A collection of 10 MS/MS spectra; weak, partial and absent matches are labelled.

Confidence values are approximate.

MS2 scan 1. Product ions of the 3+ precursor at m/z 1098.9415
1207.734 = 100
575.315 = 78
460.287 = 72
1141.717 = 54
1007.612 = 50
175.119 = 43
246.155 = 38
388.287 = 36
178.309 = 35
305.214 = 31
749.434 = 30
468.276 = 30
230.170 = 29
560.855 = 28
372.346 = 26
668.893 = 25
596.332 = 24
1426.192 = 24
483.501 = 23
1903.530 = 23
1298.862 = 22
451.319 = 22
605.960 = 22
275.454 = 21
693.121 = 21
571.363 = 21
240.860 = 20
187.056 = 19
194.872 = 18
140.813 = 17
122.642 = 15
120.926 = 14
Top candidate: [+304.2071]-YAGLK[+304.2071]PEELPTC[+45.9877]ESLK[+304.2071]DTIAR as its M+2 isotope
How sure: good
Observed mass: 3293.803 Da (M+2 peak)
Ions assigned: y1 175.119; y2 246.155; intact tag 305.214; y4 460.287; b1 468.276; y7^2+ 560.855; b5^2+ 571.363; y5 575.315; b3 596.332; y9^2+ 668.893; y6 1007.612; b5 1141.717; y8 1207.734

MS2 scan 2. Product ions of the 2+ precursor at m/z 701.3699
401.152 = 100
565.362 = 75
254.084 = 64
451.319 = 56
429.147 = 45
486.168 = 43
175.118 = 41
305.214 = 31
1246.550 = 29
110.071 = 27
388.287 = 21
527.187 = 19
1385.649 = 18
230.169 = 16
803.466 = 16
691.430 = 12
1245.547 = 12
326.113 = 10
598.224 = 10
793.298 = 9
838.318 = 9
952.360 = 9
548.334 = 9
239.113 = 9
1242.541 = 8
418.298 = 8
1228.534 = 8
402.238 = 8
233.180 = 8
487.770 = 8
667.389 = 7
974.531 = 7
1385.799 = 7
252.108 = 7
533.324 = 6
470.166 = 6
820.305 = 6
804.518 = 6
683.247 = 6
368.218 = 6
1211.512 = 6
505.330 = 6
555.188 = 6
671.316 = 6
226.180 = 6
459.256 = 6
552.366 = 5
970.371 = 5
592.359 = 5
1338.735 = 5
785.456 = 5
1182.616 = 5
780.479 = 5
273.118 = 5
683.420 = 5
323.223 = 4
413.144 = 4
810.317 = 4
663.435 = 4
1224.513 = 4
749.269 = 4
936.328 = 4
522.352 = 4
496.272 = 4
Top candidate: [+304.2071]-ISSVLAGGSC[+47.9847]R
How sure: tentative
Observed mass: 1400.725 Da
Ions assigned: y1 175.118; intact tag 305.214; y2 326.113; y3 413.144; b1 418.298; y4 470.166; b2 505.330; y5 527.187; b3 592.359; y6 598.224; a4 663.435; b4 691.430; b5 804.518

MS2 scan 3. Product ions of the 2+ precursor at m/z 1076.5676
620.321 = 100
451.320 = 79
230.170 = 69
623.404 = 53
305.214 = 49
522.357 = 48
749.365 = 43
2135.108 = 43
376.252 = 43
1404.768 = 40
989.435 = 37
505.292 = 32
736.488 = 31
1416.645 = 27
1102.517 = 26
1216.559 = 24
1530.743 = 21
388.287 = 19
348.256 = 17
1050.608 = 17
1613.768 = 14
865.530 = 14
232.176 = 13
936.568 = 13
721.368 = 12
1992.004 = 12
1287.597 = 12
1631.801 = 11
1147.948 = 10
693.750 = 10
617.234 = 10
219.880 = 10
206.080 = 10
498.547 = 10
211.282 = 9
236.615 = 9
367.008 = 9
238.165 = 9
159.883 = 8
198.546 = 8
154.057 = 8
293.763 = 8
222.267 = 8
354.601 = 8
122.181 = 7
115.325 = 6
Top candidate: [TMTpro]-AEDEE[Dehydrated]EINAELTAK[TMTpro]
How sure: tentative
Next best: [TMTpro]-AEDEEE[Dehydrated]INAELTAK[TMTpro], tentative
The site of the modification is ambiguous.
Observed mass: 2151.121 Da
Ions assigned, taking the likeliest candidate: intact tag 305.214; a1 348.256; b1 376.252; y1 451.320; b2 505.292; y2 522.357; b3 620.321; y3 623.404; a4 721.368; y4 736.488; b4 749.365; y5 865.530; y6 936.568; b6 989.435; y7 1050.608; b7 1102.517; b8 1216.559; b9 1287.597; b10 1416.645

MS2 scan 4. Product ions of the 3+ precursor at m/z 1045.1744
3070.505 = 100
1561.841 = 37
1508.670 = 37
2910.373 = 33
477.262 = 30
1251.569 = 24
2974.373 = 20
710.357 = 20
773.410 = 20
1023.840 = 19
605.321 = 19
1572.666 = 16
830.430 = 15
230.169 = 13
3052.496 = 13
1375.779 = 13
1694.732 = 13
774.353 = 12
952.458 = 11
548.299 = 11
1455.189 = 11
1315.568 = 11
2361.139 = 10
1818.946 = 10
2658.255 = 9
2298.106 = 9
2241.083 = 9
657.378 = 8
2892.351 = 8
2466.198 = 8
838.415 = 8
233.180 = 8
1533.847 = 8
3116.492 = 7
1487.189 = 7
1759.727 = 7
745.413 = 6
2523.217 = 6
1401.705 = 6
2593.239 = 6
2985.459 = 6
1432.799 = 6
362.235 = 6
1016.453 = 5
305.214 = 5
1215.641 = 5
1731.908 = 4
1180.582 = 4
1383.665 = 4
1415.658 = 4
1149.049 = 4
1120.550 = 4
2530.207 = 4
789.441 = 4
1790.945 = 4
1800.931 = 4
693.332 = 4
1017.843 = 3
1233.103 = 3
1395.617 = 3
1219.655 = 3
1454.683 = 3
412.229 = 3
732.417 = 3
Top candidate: [TMTpro]-GDAGPAGP[Oxidation]K[TMTpro]GEP[Oxidation]GSP[Oxidation]GENGAP[Oxidation]GQM[Oxidation]GPR
How sure: fair
Next best: [TMTpro]-GDAGPAGP[Oxidation]K[TMTpro]GEP[Oxidation]GSP[Oxidation]GENGAP[Oxidation]GQMGP[Oxidation]R, speculative
The site of the modification is ambiguous.
Observed mass: 3132.501 Da
Ions assigned, taking the likeliest candidate: intact tag 305.214; b1 362.235; y4-CH4SO 412.229; b2 477.262; b3 548.299; b4 605.321; y7-CH4SO 710.357; int(P[Oxidation]K[TMTpro]GE) 732.417; a6 745.413; b6 773.410; y7 774.353; b7 830.430; y9-CH4SO 838.415; y10-CH4SO 952.458; y10 1016.453; precursor-CH4SO^3+ 1023.840; b20^2+ 1180.582; y13-CH4SO 1251.569; y13 1315.568; b9 1375.779; y15-CH4SO 1395.617; b10 1432.799; y16-CH4SO 1508.670; a11 1533.847; b11 1561.841; y16 1572.666; y18-CH4SO 1694.732; b13 1731.908; a14 1790.945; b14-H2O 1800.931; b14 1818.946; b22 2530.207; y25-CH4SO 2593.239

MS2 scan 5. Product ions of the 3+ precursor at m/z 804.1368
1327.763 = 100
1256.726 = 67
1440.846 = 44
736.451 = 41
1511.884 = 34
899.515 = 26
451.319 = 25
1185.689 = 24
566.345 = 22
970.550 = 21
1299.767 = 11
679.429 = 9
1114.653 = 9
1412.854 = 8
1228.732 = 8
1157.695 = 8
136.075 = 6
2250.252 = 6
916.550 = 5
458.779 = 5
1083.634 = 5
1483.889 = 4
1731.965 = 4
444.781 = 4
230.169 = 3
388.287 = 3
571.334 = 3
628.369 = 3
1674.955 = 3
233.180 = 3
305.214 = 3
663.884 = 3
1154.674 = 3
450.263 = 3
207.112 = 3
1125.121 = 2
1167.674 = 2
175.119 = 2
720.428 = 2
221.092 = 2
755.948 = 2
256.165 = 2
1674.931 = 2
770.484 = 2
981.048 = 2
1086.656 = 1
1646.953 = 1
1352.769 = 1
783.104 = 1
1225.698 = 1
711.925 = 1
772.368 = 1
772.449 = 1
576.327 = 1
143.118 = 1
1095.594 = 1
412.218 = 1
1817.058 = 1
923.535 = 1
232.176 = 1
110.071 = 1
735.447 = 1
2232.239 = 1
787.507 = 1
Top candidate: [TMTpro]-RVINEPTAAALAYGLDK[TMTpro]
How sure: firm
Modified residues: a TMTpro tag on the N-terminus and a TMTpro tag on K17
Explained intensity: 90%
Observed mass: 2409.389 Da
Ions assigned: imm(Y) 136.075; int(YG) 221.092; int(AAL) 256.165; intact tag 305.214; int(PTAAA) 412.218; y5^2+ 450.263; y1 451.319; b5^2+ 458.779; y2 566.345; y3 679.429; b11-H2O^2+ 711.925; y4 736.451; b4-NH3 770.484; b4 787.507; y5 899.515; b5 916.550; y6 970.550; y7 1083.634; a7 1086.656; b7 1114.653; y8 1154.674; a8 1157.695; b8-H2O 1167.674; b8 1185.689; y9 1225.698; a9 1228.732; b9 1256.726; a10 1299.767; b10 1327.763; a11 1412.854; b11 1440.846; a12 1483.889; b12 1511.884; a13 1646.953; b13 1674.955; b14 1731.965

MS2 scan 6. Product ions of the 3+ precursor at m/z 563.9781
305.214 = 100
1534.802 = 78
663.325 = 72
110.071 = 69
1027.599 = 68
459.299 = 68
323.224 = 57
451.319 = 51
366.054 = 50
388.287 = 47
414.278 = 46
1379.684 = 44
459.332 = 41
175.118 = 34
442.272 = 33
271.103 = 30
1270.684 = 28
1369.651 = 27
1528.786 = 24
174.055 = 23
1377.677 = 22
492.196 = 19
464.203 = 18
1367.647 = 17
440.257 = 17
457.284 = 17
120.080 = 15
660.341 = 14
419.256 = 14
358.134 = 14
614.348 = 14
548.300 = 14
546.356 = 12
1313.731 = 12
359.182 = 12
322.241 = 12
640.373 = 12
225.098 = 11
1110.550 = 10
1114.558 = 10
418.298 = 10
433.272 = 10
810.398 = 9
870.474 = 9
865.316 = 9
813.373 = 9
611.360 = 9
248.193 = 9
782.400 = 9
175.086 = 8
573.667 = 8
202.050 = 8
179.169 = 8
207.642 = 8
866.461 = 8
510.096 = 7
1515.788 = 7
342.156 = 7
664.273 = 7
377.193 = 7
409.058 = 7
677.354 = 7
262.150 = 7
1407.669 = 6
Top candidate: [TMTpro]-DGADFAK[TMTpro]W[Oxidation]R
How sure: good
Modified residues: a TMTpro tag on the N-terminus, a TMTpro tag on K7 and oxidation on W8
Explained intensity: 26%
Observed mass: 1688.912 Da
Ions assigned: imm(F) 120.080; y1 175.118; intact tag 305.214; y2-H2O 359.182; y2 377.193; b3 548.300; b4 663.325; a5 782.400; b5 810.398; y5 1027.599; y8 1270.684; b7 1313.731

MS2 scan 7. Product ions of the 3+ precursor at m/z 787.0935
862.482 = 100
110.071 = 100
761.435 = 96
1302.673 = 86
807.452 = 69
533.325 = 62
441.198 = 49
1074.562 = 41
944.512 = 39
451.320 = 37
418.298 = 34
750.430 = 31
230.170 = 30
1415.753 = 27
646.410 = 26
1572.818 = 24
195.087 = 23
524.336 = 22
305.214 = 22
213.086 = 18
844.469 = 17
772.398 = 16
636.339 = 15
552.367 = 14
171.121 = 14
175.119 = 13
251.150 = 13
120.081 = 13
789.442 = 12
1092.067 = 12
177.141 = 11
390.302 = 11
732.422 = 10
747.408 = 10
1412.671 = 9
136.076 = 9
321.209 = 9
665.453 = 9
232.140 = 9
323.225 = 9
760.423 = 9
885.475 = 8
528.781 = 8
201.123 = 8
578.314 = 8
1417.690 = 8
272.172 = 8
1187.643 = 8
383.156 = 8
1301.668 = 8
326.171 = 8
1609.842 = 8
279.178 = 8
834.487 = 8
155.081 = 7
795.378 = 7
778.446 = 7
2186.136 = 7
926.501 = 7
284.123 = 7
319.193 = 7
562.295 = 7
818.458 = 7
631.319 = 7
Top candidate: unassigned
Observed mass: 2358.259 Da

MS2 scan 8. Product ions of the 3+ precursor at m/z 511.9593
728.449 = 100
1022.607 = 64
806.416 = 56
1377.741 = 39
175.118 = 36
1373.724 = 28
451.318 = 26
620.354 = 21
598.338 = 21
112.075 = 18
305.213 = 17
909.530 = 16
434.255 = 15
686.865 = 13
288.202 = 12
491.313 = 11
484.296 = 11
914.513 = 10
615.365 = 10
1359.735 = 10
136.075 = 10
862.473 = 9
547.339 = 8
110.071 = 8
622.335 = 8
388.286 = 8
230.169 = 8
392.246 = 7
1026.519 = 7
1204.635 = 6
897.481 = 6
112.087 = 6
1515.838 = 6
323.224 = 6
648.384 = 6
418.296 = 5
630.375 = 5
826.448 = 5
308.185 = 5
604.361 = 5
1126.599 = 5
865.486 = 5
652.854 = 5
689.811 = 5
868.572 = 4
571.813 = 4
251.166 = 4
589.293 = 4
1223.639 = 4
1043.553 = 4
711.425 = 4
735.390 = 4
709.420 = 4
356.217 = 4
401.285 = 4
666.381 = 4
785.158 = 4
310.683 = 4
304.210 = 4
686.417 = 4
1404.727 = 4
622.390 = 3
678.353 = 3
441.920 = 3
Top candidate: [TMTpro]-SVEADINGLRR
How sure: firm
Modified residues: a TMTpro tag on the N-terminus
Explained intensity: 47%
Observed mass: 1532.856 Da
Ions assigned: imm(R-NH3) 112.087; y1 175.118; y4^2+ 251.166; intact tag 305.213; y5^2+ 308.185; y6-NH3^2+ 356.217; b1 392.246; y4-NH3 484.296; b2 491.313; y10^2+ 571.813; y5-NH3 598.338; y5 615.365; b3 620.354; y6-NH3 711.425; y6 728.449; b5 806.416; y7-NH3 826.448; y8-NH3 897.481; y8 914.513; y9-NH3 1026.519; y9 1043.553; b10 1359.735

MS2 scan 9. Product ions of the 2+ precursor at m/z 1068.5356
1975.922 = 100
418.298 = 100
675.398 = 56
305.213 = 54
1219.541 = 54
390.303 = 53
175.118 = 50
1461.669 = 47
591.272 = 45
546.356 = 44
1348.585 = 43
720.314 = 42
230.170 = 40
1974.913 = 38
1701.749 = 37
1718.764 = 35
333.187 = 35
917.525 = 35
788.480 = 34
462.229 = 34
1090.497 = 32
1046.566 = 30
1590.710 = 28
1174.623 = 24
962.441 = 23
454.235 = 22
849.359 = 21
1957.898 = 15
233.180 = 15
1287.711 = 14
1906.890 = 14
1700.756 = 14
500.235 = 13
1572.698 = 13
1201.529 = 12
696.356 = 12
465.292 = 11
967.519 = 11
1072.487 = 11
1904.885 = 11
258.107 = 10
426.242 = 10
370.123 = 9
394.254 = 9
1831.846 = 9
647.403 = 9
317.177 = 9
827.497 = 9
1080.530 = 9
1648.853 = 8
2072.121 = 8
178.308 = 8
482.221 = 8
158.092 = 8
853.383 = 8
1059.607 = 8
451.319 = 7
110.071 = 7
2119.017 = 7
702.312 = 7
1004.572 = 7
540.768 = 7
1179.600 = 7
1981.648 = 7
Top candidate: [TMTpro]-IQELEEQLEEEESAR
How sure: firm
Modified residues: a TMTpro tag on the N-terminus
Explained intensity: 70%
Observed mass: 2135.057 Da
Ions assigned: y1-NH3 158.092; y1 175.118; int(QE) 258.107; intact tag 305.213; y3 333.187; a1 390.303; b1 418.298; y4 462.229; int(QELE) 500.235; b2 546.356; y5 591.272; a3 647.403; b3 675.398; y6 720.314; b4 788.480; y7 849.359; b5 917.525; y8 962.441; b6 1046.566; y9-H2O 1072.487; y9 1090.497; b7 1174.623; y10-H2O 1201.529; y10 1219.541; b8 1287.711; y11 1348.585; y12 1461.669; y13-H2O 1572.698; y13 1590.710; y14-H2O 1700.756; y14-NH3 1701.749; y14 1718.764

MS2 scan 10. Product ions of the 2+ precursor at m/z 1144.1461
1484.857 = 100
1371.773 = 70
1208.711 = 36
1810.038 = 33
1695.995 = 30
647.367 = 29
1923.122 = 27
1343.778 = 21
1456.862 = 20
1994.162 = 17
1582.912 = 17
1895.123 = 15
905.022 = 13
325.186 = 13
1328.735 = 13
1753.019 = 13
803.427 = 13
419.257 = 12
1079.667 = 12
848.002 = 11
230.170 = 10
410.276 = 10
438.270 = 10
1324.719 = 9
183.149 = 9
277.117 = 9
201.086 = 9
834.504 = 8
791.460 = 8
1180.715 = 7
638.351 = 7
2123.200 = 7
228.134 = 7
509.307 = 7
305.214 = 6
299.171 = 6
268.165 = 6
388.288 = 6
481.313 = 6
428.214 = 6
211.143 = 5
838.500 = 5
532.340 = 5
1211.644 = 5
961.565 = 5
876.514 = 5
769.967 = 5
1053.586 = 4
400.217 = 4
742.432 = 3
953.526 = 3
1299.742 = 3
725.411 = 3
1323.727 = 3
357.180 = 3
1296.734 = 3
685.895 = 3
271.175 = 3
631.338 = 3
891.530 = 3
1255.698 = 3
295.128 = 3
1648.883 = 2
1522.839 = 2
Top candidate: [TMTpro]-NLDK[TMTpro]EYLPIGGLAEF
How sure: firm
Modified residues: a TMTpro tag on the N-terminus and a TMTpro tag on K4
Explained intensity: 62%
Observed mass: 2286.278 Da
Ions assigned: int(LP-CO) 183.149; int(AE) 201.086; int(LP) 211.143; int(IGG) 228.134; int(PIG) 268.165; y2-H2O 277.117; y2 295.128; int(GGLA) 299.171; intact tag 305.214; int(PIGG) 325.186; b1 419.257; int(PIGGL) 438.270; int(PIGGLA) 509.307; b2 532.340; b3 647.367; int(K[TMTpro]EY) 725.411; b8^2+ 791.460; y8 803.427; int(K[TMTpro]EYL) 838.500; b9^2+ 848.002; b10^2+ 876.514; b11^2+ 905.022; b12^2+ 961.565; b4 1079.667; a5 1180.715; b5 1208.711; a6 1343.778; b6 1371.773; a7 1456.862; b7 1484.857

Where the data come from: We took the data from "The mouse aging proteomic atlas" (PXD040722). Taxon: Mus musculus. Protease used: trypsin. The mass spectrometer used for acquisition was Orbitrap Fusion Lumos.